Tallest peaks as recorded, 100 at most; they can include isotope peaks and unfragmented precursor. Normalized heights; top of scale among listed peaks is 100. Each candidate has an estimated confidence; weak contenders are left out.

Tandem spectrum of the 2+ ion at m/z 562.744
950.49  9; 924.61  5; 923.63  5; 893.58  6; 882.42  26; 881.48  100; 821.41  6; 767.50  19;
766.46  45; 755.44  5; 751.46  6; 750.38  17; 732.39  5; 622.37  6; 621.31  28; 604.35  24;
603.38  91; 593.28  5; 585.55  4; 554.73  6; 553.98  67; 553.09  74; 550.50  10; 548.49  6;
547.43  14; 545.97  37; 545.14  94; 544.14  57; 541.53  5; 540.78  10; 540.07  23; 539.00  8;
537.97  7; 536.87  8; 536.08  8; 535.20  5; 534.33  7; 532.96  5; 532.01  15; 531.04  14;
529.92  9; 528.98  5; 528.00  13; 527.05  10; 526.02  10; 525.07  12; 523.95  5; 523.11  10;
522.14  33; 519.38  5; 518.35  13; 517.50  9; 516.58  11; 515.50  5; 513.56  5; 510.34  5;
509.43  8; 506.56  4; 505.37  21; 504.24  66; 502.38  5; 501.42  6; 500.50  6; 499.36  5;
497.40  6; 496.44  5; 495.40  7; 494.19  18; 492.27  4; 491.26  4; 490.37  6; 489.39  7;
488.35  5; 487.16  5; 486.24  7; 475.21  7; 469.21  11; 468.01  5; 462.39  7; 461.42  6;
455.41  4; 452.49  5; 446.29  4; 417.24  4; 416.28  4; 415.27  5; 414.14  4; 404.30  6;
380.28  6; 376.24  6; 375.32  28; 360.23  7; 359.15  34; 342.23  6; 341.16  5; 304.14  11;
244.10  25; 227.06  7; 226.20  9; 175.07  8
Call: DQDYVEAER (confident)
PTMs: none; Formula: C46H69N13O20; Backbone bonds with an ion: 7 of 8; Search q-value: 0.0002; Order not fixed by the main ion series: D1-Q2
Interpreted peaks: y(1) at 175.07, b(2)-H2O at 226.20, b(2) at 244.10, y(2) at 304.14, b(3)-H2O at 341.16, b(3)-NH3 at 342.23, b(3) at 359.15, b(3) M+1 at 360.23, y(3) at 375.32, y(3) M+1 at 376.24, y(4)-H2O at 486.24, y(4) at 504.24, y(4) M+1 at 505.37, b(4) at 522.14, b(4) M+1 at 523.11, y(5) at 603.38, y(5) M+1 at 604.35, b(5) at 621.31, b(5) M+1 at 622.37, b(6)-H2O at 732.39, b(6) at 750.38, b(6) M+1 at 751.46, y(6) at 766.46, y(6) M+1 at 767.50, b(7) at 821.41, y(7) at 881.48, y(7) M+1 at 882.42, b(8) at 950.49

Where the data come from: Source organism: Haloferax volcanii. Experimental condition: strain: H66; genotype: wild type; material: cells; extract: cytosolic fraction; medium: Hv-Ca medium with uracil; time: exponential phase (OD650 0.6-0.74). Enzymatic digestion was performed using trypsin. For these measurements the instrument was LTQ Orbitrap Velos and fragmentation was done by CID. Fragments were measured at unit resolution, so match them within 0.5 m/z.